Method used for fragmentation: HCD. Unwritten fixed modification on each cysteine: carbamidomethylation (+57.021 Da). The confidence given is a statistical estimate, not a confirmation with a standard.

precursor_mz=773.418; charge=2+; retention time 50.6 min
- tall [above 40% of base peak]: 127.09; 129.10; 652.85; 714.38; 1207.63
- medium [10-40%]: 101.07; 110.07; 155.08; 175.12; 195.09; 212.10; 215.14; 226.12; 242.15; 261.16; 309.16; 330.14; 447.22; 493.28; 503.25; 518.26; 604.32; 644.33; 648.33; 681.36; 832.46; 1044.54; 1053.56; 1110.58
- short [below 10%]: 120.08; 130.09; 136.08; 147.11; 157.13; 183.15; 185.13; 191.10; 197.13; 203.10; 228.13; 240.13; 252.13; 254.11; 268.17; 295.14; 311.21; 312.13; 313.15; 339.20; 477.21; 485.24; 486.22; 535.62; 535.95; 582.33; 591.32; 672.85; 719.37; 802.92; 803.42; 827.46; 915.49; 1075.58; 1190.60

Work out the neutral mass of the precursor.
Subtract 1.00728 from the m/z and multiply the result by 2: 1544.821 Da.

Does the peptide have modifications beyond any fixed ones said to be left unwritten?
No modification to report.

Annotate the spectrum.
y2 = 261.16 | y4 = 447.22 | y5 = 518.26 | y7 = 714.38 | y8 = 827.46 | y10 = 1053.56 | y11 = 1110.58 | y12 = 1207.63 | y12 2+ = 604.32 | y13 2+ = 652.85 | y14 2+ = 681.36 | b2 = 185.13 | b3 = 242.15 | b4 = 339.20 | b6 = 493.28 | b8 = 719.37 | b9 = 832.46 | y12-NH3 = 1190.60 | y13-NH3 2+ = 644.33 | y14-NH3 2+ = 672.85 | a2 = 157.13 | a4 = 311.21 | internal GP-CO = 127.09 | internal GP = 155.08 | internal PV = 197.13 | internal AGP = 226.12 | internal VAG = 228.13 | internal GPP = 252.13 | internal PVA = 268.17 | internal GPPG = 309.16 | internal PVAGEK = 582.33 | internal PPGPEL = 591.32

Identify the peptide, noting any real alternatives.
LAGPPGPELPVAGEKN - secure, 99%

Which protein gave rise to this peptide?
FYVE and coiled-coil domain-containing protein 1 (FYCO1, Q9BQS8), residues 556 to 571.

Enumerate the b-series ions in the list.
b2, b3, b4, b6, b8 and b9.

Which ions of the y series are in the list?
y2, y4, y5, y7, y8, y10, y11, y12, y13 and y14.